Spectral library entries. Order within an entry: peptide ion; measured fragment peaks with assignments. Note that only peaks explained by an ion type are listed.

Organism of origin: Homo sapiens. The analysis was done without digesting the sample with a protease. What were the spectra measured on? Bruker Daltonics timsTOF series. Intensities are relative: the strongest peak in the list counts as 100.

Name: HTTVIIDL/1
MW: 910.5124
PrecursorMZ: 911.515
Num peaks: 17
239.107 9 b2
314.199 2 internal-TVI
340.158 8 b3
342.200 8 y3-H2O
411.225 17 a4
421.215 48 b4-H2O
439.223 34 b4
524.308 34 a5
534.297 23 b5-H2O
552.308 100 b5
637.400 17 a6
647.386 14 b6-H2O
665.393 66 b6
673.404 5 y6
762.408 13 b7-H2O
780.418 62 b7
893.495 24 parent-H2O
Probability correct: 0.99